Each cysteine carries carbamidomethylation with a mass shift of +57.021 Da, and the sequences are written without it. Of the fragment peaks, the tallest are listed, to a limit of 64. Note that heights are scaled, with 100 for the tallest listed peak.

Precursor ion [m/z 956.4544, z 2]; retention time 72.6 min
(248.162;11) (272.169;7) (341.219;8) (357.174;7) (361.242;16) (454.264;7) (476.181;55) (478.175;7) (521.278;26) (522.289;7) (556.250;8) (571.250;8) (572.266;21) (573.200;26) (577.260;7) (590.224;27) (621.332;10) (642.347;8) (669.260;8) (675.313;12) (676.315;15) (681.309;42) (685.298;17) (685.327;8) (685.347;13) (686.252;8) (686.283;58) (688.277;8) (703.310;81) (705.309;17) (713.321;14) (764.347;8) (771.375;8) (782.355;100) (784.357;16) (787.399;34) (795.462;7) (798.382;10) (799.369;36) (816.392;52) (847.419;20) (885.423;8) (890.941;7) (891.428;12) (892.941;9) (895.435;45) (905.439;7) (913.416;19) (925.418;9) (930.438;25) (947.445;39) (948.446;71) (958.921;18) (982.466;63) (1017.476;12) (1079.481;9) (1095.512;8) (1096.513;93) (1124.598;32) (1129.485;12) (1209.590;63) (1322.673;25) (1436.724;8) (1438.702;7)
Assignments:
248.162  y(2)
341.219  int. NLL
357.174  int. ENL
361.242  y(3)
476.181  b(4)
521.278  y(4)
573.200  b(5)-NH3
590.224  b(5)
675.313  a(6)
681.309  y(5)
685.298  b(6)-H2O
686.283  b(6)-NH3
703.310  b(6)
764.347  y(6)-H2O
782.355  y(6)
798.382  b(7)-H2O
799.369  b(7)-NH3
816.392  b(7)
847.419  y(14) 2+
890.941  y(15) 2+
895.435  y(7)
913.416  b(8)-NH3
930.438  b(8)
947.445  precursor-H2O 2+
982.466  y(8)
1017.476  b(9)
1079.481  y(9)-NH3
1096.513  y(9)
1209.590  y(10)
1322.673  y(11)
1436.724  y(12)
Likeliest peptide: MSQENLLNSITCCITK [99%]
PTMs: only the fixed ones; Elemental formula: C77H134N22O28S3; Monoisotopic mass: 1910.8900 Da; Intensity explained: 70%; Cleavages seen: 13 of 15; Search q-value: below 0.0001; Observed mass: 1910.894 Da; Stretches of unproven order: Q3-E4, T15-K16

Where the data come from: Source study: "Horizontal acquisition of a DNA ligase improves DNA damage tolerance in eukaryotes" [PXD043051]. Origin (species): Adineta vaga. Recorded for this sample: material: whole animal soluble protein extract. The protease here was trypsin. Instrument = timsTOF Pro.